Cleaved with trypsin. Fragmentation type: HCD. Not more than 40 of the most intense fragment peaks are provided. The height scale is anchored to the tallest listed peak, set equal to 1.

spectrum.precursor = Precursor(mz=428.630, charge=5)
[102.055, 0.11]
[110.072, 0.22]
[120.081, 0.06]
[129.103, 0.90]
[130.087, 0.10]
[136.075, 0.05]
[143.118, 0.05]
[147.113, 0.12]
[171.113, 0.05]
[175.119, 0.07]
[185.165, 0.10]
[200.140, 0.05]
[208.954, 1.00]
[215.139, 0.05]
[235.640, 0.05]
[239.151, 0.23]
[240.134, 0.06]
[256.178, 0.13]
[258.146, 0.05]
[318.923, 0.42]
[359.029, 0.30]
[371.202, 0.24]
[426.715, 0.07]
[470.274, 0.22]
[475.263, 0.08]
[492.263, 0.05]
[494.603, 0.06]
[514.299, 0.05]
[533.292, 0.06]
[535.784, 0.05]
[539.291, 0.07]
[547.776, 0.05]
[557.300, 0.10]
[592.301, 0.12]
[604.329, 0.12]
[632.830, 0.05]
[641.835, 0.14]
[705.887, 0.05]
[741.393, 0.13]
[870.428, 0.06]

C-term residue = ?
Lysine [K].

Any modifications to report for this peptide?
No, none to report.

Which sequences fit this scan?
{"VRVDSTAKVAEIEHAEKEK": "90%"}

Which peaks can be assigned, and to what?
y1-H2O	129.103
y6(2+)	371.202
b2-NH3	239.151
b4	470.274
imm H	110.072
y11(2+)	641.835
y6	741.393
b2	256.178
y10(2+)	592.301
y1	147.113
y5	604.329
imm E	102.055
b5	557.300
y1-NH3	130.087
b5-H2O	539.291
y7-H2O(2+)	426.715
y4	533.292
y13(3+)	494.603
y7	870.428
internal-VA	171.113
internal-VA-CO	143.118
y8(2+)	492.263
y11-H2O(2+)	632.830
y2-H2O	258.146
y9-H2O(2+)	547.776
internal-AK	200.140
b4(2+)	235.640
y12(2+)	705.887
b10(2+)	514.299

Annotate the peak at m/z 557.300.
m/z 557.300 = b5; the first 5 residues (VRVDS), charge 1+.